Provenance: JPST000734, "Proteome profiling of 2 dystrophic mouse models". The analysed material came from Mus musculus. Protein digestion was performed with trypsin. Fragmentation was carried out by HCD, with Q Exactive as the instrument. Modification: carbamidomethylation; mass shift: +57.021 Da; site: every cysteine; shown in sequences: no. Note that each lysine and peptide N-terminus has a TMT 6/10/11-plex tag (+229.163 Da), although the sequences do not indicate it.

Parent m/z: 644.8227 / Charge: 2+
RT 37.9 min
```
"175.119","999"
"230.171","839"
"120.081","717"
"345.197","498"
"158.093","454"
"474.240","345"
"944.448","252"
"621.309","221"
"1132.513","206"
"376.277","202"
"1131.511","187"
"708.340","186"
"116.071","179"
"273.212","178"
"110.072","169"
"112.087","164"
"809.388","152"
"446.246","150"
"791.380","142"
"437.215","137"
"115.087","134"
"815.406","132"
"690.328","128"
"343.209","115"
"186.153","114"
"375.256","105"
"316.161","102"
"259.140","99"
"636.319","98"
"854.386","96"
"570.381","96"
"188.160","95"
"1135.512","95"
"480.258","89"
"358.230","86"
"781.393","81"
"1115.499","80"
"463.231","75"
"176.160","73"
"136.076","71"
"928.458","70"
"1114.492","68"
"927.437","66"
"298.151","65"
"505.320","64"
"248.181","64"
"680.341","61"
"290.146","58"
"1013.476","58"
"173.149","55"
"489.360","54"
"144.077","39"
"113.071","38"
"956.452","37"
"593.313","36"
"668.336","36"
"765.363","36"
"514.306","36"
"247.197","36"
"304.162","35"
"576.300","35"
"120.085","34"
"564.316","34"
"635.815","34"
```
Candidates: {"DEFSTFGTR": 0.99}
Modified residues: only the fixed ones | Formula: C54[13C]4H86N13[15N]O19 | Theoretical neutral mass: 1287.6298 Da | Matched intensity: 65% | Source protein: Calcium homeostasis endoplasmic reticulum protein (Cherp, Q8CGZ0) | Precursor neutral mass: 1287.631 Da | Residues whose order the peaks leave open: none
Peaks accounted for: 112.09 R-17 immonium | 120.08 F immonium | 158.09 y1-17 | 175.12 y1 | 230.17 intact tag | 259.14 y2-17 | 316.16 y3-17 | 345.20 b1 | 446.25 a2 | 463.23 y4-17 | 474.24 b2 | 480.26 y4 | 593.31 a3 | 621.31 b3 | 635.82 parent-18^2 | 668.34 y6 | 680.34 a4 | 690.33 b4-18 | 708.34 b4 | 781.39 a5 | 791.38 b5-18 | 809.39 b5 | 815.41 y7 | 928.46 a6 | 944.45 y8 | 956.45 b6 | 1013.48 b7